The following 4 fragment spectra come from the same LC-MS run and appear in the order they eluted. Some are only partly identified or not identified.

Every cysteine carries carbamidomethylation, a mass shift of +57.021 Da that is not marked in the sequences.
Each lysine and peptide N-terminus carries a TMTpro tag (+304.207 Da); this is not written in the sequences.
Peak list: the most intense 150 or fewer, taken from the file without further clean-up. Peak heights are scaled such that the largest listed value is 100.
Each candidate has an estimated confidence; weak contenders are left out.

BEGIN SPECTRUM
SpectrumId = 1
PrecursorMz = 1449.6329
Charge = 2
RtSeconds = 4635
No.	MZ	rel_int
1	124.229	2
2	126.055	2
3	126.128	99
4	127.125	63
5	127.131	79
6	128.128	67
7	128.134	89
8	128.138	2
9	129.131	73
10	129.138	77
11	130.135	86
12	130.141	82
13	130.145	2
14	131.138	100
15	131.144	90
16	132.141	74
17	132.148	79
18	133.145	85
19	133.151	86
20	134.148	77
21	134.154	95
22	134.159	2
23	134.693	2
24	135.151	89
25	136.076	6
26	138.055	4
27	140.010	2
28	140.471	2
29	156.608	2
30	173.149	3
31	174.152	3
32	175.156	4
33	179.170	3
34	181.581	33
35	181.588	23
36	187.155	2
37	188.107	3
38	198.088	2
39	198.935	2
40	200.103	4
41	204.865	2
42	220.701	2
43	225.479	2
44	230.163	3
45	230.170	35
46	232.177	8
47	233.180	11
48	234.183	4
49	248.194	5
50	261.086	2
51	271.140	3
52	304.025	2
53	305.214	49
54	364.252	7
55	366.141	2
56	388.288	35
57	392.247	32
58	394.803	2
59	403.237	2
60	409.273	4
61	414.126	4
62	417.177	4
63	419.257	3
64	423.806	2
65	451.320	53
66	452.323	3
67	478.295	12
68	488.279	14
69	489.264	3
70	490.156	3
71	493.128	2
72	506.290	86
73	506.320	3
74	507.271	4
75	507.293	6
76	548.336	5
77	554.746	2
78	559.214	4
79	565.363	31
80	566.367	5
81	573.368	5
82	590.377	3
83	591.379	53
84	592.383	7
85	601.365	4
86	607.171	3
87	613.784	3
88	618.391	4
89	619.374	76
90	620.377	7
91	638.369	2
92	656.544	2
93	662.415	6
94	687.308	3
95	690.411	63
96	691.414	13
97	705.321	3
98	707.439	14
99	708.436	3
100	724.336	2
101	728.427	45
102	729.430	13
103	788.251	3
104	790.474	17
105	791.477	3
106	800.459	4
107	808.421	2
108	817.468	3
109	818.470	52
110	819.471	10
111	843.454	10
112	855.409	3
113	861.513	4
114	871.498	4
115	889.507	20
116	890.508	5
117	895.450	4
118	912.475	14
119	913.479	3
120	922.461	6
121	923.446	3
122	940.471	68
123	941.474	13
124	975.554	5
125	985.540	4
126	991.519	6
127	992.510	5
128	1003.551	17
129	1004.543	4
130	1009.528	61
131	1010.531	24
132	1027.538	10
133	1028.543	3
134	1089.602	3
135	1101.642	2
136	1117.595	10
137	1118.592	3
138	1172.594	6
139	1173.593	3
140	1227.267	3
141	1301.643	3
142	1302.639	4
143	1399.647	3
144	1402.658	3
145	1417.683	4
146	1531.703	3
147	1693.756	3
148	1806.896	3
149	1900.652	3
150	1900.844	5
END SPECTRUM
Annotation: y1 +K 451.320; y2 +N 565.363; y3 +Y 728.427; y4 +D 843.454; b1 +S 392.247; b2 +N 506.290; b3 +I 619.374; b4 +A 690.411; b5 +Q 818.470; b6 +A 889.507; b7 +N 1003.551; b8 +N 1117.595; y2-NH3 548.336; y5-H3PO4 912.475; y6-H3PO4 1009.528; y7-H3PO4 1172.594; b2-H2O 488.279; b2-NH3 489.264; b3-H2O 601.365; b5-H2O 800.459; b6-H2O 871.498; b7-H2O 985.540; b10-H3PO4 1301.643; a1 364.252; a2 478.295; a3 591.379; a4 662.415; a5 790.474; a6 861.513; a7 975.554; a8 1089.602; internal AQ 200.103; internal AQA 271.140; immonium Y 136.076; whole tag 305.214; reporter ion 126.128; reporter ion 127.125; reporter ion 127.131; reporter ion 128.128; reporter ion 128.134; reporter ion 128.138; reporter ion 129.131; reporter ion 129.138; reporter ion 130.135; reporter ion 130.141; reporter ion 130.145; reporter ion 131.138; reporter ion 131.144; reporter ion 132.141; reporter ion 132.148; reporter ion 133.145; reporter ion 133.151; reporter ion 134.148; reporter ion 134.154; reporter ion 134.159; reporter ion 135.151; y1 iso1 452.323; b2 iso1 507.293; y2 iso1 566.367; a3 iso1 592.383; b3 iso1 620.377; b4 iso1 691.414; y3 iso1 729.430; a5 iso1 791.477; b5 iso1 819.471; b6 iso1 890.508; y5-H3PO4 iso1 913.479; y6-H3PO4 iso1 1010.531; b8 iso1 1118.592; y7-H3PO4 iso1 1173.593; b10-H3PO4 iso1 1302.639
Suggested sequence: SNIAQANNS(+79.97)DDNYPS(+79.97)DYNK - 0.99
Error: +3.8 ppm

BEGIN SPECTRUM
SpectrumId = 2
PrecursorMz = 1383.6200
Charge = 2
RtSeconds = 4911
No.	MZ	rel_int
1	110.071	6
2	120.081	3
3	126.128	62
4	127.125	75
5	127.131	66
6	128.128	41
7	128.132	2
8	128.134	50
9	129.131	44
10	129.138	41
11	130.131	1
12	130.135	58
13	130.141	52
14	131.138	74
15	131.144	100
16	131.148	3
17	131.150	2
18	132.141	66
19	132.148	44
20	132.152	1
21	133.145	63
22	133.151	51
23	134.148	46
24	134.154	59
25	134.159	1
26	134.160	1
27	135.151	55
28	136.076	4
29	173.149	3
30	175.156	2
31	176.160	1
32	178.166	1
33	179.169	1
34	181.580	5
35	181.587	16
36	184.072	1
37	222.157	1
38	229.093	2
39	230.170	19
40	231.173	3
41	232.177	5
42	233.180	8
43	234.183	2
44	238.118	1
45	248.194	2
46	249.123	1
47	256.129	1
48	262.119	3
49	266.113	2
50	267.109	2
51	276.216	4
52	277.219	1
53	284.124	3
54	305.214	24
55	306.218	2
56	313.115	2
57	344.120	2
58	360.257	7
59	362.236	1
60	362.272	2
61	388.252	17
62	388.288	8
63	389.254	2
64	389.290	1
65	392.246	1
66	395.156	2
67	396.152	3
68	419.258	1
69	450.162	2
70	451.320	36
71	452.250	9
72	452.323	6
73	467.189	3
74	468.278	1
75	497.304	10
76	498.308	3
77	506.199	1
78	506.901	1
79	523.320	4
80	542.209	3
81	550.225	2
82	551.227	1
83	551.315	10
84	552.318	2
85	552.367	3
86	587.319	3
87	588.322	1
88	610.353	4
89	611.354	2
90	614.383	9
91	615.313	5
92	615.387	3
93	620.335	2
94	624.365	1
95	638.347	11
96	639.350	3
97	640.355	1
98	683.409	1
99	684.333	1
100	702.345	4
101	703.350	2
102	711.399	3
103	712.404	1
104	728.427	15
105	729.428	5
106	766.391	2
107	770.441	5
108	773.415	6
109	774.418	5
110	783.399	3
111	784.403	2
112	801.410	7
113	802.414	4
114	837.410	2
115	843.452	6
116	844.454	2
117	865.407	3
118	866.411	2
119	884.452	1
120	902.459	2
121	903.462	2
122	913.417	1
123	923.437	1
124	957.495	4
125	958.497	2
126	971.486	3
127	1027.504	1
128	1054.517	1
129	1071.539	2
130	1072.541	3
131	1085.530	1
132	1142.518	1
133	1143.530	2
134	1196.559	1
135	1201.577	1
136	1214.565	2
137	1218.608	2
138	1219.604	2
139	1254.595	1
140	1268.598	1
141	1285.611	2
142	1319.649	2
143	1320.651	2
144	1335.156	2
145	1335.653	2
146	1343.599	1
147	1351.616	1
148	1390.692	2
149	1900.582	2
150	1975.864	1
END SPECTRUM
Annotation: y1 +K 451.320; y2 +Y 614.383; y3 +N 728.427; y4 +D 843.452; y5 +N 957.495; y6 +N 1071.539; y7 +F 1218.608; y8 +T 1319.649; y9 +A 1390.692; b1 +M(+15.99) 452.250; b2 +Y 615.313; b3 +S 702.345; b4 +Y 865.407; y3-NH3 711.399; y6-NH3 1054.517; y7-NH3 1201.577; b2-CH4SO 551.315; b3-CH4SO 638.347; b3-H2O 684.333; b4-CH4SO 801.410; b5-CH4SO 902.459; a2 587.319; a4 837.410; precursor-CH4SO++ 1351.616; internal NND 344.120; immonium F 120.081; immonium Y 136.076; whole tag 305.214; reporter ion 126.128; reporter ion 127.125; reporter ion 127.131; reporter ion 128.128; reporter ion 128.132; reporter ion 128.134; reporter ion 129.131; reporter ion 129.138; reporter ion 130.131; reporter ion 130.135; reporter ion 130.141; reporter ion 131.138; reporter ion 131.144; reporter ion 131.148; reporter ion 131.150; reporter ion 132.141; reporter ion 132.148; reporter ion 132.152; reporter ion 133.145; reporter ion 133.151; reporter ion 134.148; reporter ion 134.154; reporter ion 134.159; reporter ion 134.160; reporter ion 135.151; whole tag iso1 306.218; y1 iso1 452.323; b2-CH4SO iso1 552.318; a2 iso1 588.322; y2 iso1 615.387; b3-CH4SO iso1 639.350; b3-CH4SO iso2 640.355; b3 iso1 703.350; y3-NH3 iso1 712.404; y3 iso1 729.428; b4-CH4SO iso1 802.414; y4 iso1 844.454; b4 iso1 866.411; b5-CH4SO iso1 903.462; y5 iso1 958.497; y6 iso1 1072.541; y7 iso1 1219.604; y8 iso1 1320.651
Suggested sequence: M(+15.99)YSYTS(+79.97)NEATFNNDNYK - 0.50; else M(+15.99)YSYT(+79.97)SNEATFNNDNYK - 0.45
These differ only in where the modification sits.

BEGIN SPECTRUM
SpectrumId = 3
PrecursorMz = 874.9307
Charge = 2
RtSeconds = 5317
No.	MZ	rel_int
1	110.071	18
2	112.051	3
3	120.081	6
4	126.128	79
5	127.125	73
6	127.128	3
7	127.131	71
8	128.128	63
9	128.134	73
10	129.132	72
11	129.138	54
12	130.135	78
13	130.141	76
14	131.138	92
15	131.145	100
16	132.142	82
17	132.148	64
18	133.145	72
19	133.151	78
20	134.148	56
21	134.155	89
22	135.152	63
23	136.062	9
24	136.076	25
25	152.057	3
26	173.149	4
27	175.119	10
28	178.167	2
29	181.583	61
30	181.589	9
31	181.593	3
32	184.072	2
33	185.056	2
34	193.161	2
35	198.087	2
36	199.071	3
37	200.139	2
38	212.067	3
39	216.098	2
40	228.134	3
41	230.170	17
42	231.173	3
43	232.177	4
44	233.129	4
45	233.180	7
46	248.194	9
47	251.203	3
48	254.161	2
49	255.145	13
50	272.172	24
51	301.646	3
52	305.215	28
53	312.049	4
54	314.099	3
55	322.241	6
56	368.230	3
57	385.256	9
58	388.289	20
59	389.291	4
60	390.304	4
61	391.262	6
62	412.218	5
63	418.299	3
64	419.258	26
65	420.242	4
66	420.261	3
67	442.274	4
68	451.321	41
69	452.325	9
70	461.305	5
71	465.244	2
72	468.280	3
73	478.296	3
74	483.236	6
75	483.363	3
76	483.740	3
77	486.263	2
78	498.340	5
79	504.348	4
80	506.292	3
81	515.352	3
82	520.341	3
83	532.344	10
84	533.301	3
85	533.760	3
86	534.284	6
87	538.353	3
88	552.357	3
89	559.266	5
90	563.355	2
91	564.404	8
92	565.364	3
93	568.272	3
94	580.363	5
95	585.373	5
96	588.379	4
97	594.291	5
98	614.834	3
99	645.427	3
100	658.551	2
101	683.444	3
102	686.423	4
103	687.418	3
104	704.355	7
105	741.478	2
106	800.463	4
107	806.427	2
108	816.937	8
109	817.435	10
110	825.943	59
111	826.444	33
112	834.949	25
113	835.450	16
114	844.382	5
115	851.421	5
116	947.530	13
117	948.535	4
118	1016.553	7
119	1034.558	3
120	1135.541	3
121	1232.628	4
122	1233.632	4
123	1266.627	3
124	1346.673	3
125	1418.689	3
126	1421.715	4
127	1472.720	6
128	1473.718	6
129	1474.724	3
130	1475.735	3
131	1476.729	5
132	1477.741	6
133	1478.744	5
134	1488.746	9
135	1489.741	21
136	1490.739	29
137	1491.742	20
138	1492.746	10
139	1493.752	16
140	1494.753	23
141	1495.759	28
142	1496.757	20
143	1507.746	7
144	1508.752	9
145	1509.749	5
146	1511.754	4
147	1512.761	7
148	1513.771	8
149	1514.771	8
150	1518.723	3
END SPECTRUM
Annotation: y1 +R 175.119; y2 +P 272.172; y3 +I 385.256; y4 +I 498.340; y5 +S 585.373; y6 +T 686.423; y7 +N 800.463; y8 +F 947.530; b1 +N 419.258; b2 +S 506.292; y2-H2O 254.161; y2-NH3 255.145; y3-NH3 368.230; y9-H3PO4 1016.553; y11-H3PO4 1232.628; b4-H3PO4 704.355; b5-H3PO4 851.421; b9-H3PO4 1266.627; a1 391.262; a2 478.296; precursor-H3PO4++ 825.943; immonium F 120.081; whole tag 305.215; reporter ion 126.128; reporter ion 127.125; reporter ion 127.128; reporter ion 127.131; reporter ion 128.128; reporter ion 128.134; reporter ion 129.132; reporter ion 129.138; reporter ion 130.135; reporter ion 130.141; reporter ion 131.138; reporter ion 131.145; reporter ion 132.142; reporter ion 132.148; reporter ion 133.145; reporter ion 133.151; reporter ion 134.148; reporter ion 134.155; reporter ion 135.152; b1 iso1 420.261; precursor-H3PO4++ iso1 826.444; y8 iso1 948.535; y11-H3PO4 iso1 1233.632
Suggested sequence: NSES(+79.97)FNTSIIPR - 0.98
Error: +0.1 ppm

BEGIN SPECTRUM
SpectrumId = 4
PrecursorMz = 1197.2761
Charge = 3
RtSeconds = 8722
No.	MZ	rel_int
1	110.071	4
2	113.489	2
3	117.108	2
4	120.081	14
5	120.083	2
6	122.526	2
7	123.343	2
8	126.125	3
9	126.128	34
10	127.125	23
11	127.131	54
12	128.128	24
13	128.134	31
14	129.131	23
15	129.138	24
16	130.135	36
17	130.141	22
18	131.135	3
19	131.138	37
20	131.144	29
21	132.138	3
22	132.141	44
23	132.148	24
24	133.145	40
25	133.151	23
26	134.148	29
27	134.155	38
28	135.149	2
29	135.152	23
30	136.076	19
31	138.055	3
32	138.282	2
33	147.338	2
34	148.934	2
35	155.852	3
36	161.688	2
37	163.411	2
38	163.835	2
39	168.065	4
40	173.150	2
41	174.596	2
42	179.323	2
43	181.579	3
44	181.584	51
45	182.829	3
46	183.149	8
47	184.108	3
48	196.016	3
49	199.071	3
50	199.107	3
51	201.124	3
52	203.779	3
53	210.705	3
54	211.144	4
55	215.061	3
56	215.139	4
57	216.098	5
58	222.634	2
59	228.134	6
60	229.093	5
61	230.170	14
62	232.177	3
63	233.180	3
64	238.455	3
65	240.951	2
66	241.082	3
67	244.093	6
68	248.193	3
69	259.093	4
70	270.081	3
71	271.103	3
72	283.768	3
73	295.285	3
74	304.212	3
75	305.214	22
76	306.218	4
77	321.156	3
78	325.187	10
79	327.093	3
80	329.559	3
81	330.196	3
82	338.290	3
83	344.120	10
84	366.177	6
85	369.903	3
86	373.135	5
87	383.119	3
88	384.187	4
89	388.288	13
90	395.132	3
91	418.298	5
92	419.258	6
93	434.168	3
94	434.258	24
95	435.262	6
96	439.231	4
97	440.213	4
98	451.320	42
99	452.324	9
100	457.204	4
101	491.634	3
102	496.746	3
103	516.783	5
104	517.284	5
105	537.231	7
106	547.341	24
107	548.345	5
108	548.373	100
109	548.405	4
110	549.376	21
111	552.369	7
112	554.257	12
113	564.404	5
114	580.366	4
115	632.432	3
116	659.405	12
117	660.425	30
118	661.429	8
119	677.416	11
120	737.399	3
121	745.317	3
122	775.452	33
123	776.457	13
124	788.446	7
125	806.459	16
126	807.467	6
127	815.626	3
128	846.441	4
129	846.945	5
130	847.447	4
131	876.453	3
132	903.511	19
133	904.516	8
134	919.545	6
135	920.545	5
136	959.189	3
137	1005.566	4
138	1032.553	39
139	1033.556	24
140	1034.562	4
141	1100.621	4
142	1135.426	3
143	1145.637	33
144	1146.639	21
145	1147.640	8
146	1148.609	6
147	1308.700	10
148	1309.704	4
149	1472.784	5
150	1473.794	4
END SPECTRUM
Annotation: y1 +K 451.320; y2 +P 548.373; y3 +E 677.416; y4 +E 806.459; y5 +I 919.545; y7 +ND 1148.609; y10 +PLN 1472.784; b1 +E 434.258; b2 +I 547.341; b3 +I 660.425; b4 +D 775.452; b5 +Q 903.511; b6 +E 1032.553; b7 +L 1145.637; b8 +Y 1308.700; y3-H2O 659.405; y4-H2O 788.446; a3 632.432; internal PL-CO 183.149; internal PL 211.144; internal LT 215.139; internal TN 216.098; internal NL 228.134; internal NN 229.093; internal EE-H2O 241.082; internal DQ 244.093; internal EE 259.093; internal NPL 325.187; internal NND 344.120; internal DQE 373.135; internal S(+79.97)NL 395.132; internal NPLN 439.231; internal LNND 457.204; internal PLNND 554.257; immonium Y 136.076; whole tag 305.214; reporter ion 126.125; reporter ion 126.128; reporter ion 127.125; reporter ion 127.131; reporter ion 128.128; reporter ion 128.134; reporter ion 129.131; reporter ion 129.138; reporter ion 130.135; reporter ion 130.141; reporter ion 131.135; reporter ion 131.138; reporter ion 131.144; reporter ion 132.138; reporter ion 132.141; reporter ion 132.148; reporter ion 133.145; reporter ion 133.151; reporter ion 134.148; reporter ion 134.155; reporter ion 135.149; reporter ion 135.152; whole tag iso1 306.218; b1 iso1 435.262; y1 iso1 452.324; b2 iso1 548.345; y2 iso1 549.376; b3 iso1 661.429; b4 iso1 776.457; y4 iso1 807.467; b5 iso1 904.516; y5 iso1 920.545; b6 iso1 1033.556; b6 iso2 1034.562; b7 iso1 1146.639; b7 iso2 1147.640; b8 iso1 1309.704; y10 iso1 1473.794
Suggested sequence: EIIDQELYSS(+79.97)NLLTNPLNNDIEEPK - 0.50; else EIIDQELYS(+79.97)SNLLTNPLNNDIEEPK - 0.45
These differ only in where the modification sits.

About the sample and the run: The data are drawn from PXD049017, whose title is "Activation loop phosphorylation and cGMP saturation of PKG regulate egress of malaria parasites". The sample originates from Plasmodium falciparum 3D7. Experimental condition: strain: 3D7; material: schizonts; treatment: compound 2 for 2 h then washout for 15 min; extract: phosphopeptides (SMOAC TiO2 and Fe-NTA), high pH reversed-phase fraction; tmt mix: PKG-GFP control, pkg T695A and pkg T695E lines (rapamycin treated), 3 biological x 2 technical replicates; fraction: 4. The proteins were cleaved with trypsin. Fragmentation by HCD; spectra measured on Orbitrap Eclipse.